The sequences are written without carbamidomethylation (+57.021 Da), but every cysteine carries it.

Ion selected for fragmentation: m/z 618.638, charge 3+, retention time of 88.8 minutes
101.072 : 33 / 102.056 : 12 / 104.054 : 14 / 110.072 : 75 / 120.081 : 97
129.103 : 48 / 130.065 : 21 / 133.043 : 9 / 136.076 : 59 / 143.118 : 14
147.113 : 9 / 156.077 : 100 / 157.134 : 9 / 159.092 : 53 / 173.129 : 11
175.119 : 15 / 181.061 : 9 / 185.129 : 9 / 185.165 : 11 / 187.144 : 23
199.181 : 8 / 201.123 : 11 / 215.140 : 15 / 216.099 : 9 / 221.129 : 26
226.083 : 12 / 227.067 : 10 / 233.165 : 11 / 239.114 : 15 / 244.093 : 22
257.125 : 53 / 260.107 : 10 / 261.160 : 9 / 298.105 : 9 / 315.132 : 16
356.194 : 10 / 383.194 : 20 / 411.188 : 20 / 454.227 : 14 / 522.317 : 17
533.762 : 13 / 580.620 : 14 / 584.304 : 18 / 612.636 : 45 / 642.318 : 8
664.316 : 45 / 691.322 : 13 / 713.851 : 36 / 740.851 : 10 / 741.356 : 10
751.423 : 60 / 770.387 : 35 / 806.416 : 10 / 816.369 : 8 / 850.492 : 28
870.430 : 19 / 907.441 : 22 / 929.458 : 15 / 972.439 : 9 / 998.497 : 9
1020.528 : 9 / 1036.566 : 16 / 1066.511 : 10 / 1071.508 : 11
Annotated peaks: y1 +H at 156.08, y2 +T at 257.13, y3 +V at 356.19, y5 +EV at 584.30, y6 +W at 770.39, y7 +H at 907.44, y7²⁺ at 454.23, y8 +L at 1020.53, y10²⁺ +CF at 664.32, y11²⁺ +V at 713.85, b2 +QD at 244.09, b3 +A at 315.13, y2-H2O at 239.11, b2-H2O at 226.08, b2-NH3 at 227.07, b3-NH3 at 298.11, b4-NH3 at 411.19, b7-H2O at 816.37, b8-H2O at 929.46, b9-H2O at 1066.51, b9-H2O²⁺ at 533.76, b11-H2O²⁺ at 691.32, b12-H2O²⁺ at 740.85, b12-NH3²⁺ at 741.36, a1 at 101.07, a2 at 216.10, parent-H2O³⁺ at 612.64, internal AL-CO at 157.13, internal VT-CO at 173.13, internal AL at 185.13, internal VT at 201.12, internal FL-CO at 233.17, internal VC at 260.11, internal FL at 261.16, Imm-E at 102.06, Imm-H at 110.07, Imm-F at 120.08, Imm-C(cam) at 133.04, Imm-W at 159.09
Proposed sequence: QDALVCFLHWEVVTH
Certainty: 99%
Chemical formula: C85H124N22O23S; Calculated mass: 1852.8930 Da; Matched intensity: 65%; Bond coverage: 11 of 14; Organism: Homo sapiens

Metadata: The sample is from Homo sapiens. Experimental condition: extract: K-GG peptide immunoprecipitation. Dissociation method: HCD.